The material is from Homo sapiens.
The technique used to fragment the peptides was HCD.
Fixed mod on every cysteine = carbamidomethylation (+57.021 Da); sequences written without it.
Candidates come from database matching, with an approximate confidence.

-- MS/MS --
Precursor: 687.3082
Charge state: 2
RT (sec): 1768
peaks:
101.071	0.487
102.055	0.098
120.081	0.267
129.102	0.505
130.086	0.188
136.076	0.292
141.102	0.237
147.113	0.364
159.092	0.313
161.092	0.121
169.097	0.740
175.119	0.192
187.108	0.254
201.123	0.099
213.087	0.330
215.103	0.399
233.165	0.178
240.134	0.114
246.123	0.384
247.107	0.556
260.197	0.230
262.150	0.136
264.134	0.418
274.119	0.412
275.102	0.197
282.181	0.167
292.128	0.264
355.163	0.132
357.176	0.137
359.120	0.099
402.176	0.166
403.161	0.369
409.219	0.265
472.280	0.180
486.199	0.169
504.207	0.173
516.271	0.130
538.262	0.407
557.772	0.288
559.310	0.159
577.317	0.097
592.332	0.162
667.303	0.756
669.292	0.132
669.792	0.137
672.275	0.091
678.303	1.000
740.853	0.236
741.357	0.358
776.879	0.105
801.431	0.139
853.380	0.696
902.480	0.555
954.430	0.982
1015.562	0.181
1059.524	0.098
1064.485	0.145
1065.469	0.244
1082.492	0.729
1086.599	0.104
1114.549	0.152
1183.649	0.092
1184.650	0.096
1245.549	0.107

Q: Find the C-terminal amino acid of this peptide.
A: The residue is arginine (R).

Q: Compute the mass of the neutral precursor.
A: With 1.00728 as the proton mass, (m/z − 1.00728) × 2 = 1372.602 Da.

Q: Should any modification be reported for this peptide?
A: No, there is none to report.

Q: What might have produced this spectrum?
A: QYQTWEEFSR (confidence 99%)

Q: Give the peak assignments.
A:
101.07 a1
102.06 immonium E
120.08 immonium F
136.08 immonium Y
159.09 immonium W
175.12 y1
262.15 y2
264.13 a2
274.12 b2-H2O
275.10 b2-NH3
292.13 b2
402.18 b3-H2O
403.16 b3-NH3
409.22 y3
504.21 b4-NH3
538.26 y4
667.30 y5
678.30 precursor-H2O++
853.38 y6
954.43 y7
1064.49 y8-H2O
1065.47 y8-NH3
1082.49 y8
1245.55 y9

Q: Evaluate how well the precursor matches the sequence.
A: Error -2.1 ppm vs. calculated m/z 687.3097.

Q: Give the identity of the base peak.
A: The peak at m/z 678.303 is precursor-H2O++: the whole peptide after loss of water.

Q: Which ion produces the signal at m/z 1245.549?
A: The m/z 1245.549 peak is y9, meaning the last 9 residues (YQTWEEFSR), charge 1+.

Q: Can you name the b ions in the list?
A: b2.